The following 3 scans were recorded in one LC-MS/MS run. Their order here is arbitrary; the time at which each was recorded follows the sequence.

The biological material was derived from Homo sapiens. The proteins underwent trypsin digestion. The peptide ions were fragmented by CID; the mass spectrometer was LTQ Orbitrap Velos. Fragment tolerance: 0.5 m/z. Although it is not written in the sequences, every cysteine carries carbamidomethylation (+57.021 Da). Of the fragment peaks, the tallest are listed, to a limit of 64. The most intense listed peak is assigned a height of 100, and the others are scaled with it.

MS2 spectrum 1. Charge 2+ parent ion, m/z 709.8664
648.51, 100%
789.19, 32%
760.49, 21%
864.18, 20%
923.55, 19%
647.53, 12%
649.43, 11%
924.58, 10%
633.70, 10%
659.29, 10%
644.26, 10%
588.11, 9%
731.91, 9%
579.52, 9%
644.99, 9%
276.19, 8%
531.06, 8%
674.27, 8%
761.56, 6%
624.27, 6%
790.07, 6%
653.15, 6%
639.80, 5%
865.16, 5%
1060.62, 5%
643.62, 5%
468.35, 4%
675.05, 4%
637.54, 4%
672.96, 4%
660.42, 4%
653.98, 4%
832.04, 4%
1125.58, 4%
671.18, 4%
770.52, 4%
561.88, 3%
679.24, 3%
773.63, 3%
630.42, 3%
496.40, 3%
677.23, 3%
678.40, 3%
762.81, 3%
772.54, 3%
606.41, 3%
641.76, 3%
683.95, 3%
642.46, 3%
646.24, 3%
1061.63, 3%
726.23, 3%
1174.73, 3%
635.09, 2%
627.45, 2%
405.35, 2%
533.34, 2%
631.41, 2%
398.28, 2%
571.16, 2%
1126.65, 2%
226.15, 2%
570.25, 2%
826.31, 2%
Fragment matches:
y2 +TR 276.19
y3 +E 405.35
y4 +K 533.34
y5 +N 647.53
y6 +I 760.49
y7 +Y 923.55
y8 +H 1060.62
y9 +N 1174.73
y9++ 588.11
b4 496.40
b5 +Y 659.29
b6 +I 772.54
y5-NH3 630.42
b9-H2O 1125.58
a4 468.35
b5 iso1 660.42
y6 iso1 761.56
y7 iso1 924.58
y8 iso1 1061.63
Possible sequences:
1. LMNHYINKETR, 0.99
Retention time: 23.9 min

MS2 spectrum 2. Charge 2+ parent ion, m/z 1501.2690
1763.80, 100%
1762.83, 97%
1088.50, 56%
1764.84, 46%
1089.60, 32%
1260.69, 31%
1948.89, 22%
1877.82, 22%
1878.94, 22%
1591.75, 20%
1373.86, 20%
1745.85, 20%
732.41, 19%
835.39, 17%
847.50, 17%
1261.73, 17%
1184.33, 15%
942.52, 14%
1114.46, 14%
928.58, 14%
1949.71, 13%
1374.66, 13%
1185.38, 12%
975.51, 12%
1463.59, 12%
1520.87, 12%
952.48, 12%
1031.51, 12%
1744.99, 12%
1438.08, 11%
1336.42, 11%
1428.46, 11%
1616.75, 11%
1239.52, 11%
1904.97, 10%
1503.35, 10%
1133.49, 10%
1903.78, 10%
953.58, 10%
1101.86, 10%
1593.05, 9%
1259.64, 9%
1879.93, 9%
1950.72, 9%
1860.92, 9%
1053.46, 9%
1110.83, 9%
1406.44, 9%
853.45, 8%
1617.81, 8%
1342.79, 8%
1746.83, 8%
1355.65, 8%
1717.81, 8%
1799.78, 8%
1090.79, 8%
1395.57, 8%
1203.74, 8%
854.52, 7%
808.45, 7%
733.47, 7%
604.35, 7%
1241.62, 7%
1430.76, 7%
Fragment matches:
y5 604.35
y6 +K 732.41
y7 +D 847.50
y8 +K 975.51
y9 +I 1088.50
y10 +D 1203.74
y11 +G 1260.69
y12 +I 1373.86
y13 +F 1520.87
y14 +A 1591.75
y16 +GN 1762.83
y17 +D 1877.82
y18 +A 1948.89
y21++ +AVT 1110.83
y22++ +F 1184.33
y23++ +D 1241.62
b9 952.48
b10 +T 1053.46
b12 +AD 1239.52
y12-H2O 1355.65
y16-NH3 1745.85
y17-NH3 1860.92
b8-H2O 835.39
b15-H2O 1463.59
b8 or y15++ 853.45
y6 iso1 733.47
y9 iso1 1089.60
y11 iso1 1261.73
y16-NH3 iso1 1746.83
y16 iso1 1763.80
y17 iso1 1878.94
y18 iso1 1949.71
Possible sequences:
1. TAFISDFAVTADGNAFIGDIKDKVTAWK, 0.99
Retention time: 64.1 min

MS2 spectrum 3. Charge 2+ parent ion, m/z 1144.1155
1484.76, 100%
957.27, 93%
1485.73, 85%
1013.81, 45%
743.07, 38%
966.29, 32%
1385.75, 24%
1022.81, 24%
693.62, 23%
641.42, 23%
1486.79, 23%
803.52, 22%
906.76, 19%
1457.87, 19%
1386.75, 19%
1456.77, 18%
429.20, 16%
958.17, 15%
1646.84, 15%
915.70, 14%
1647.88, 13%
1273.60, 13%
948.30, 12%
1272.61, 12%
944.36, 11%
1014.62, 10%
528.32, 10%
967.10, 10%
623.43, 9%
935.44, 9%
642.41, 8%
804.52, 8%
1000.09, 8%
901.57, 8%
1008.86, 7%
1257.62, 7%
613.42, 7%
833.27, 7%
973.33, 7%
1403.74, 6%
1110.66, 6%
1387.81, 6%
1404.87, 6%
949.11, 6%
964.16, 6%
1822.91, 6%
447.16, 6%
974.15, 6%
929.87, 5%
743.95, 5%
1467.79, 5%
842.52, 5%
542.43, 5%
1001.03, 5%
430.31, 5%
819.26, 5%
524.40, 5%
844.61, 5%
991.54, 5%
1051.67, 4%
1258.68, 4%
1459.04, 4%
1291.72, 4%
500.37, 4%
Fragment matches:
y7 803.52
y14 1646.84
b5 528.32
b6 +L 641.42
b10 1110.66
b11 +F 1257.62
b12 +Q 1385.75
b12++ 693.62
b13 +V 1484.76
b13++ 743.07
b16++ +PTF 915.70
b17++ +T 966.29
b6-H2O 623.43
b13-NH3 1467.79
b17-H2O++ 957.27
a5 500.37
a6 613.42
a13 1456.77
y17-H2O++ or b18-H2O++ 1013.81
y17++ or b18++ 1022.81
b6 iso1 642.41
y7 iso1 804.52
b11 iso1 1258.68
b12 iso1 1386.75
b13 iso1 1485.73
y14 iso1 1647.88
Possible sequences:
1. SVGFHLPSREFQVPTFTIPK, 0.99
Retention time: 54.3 min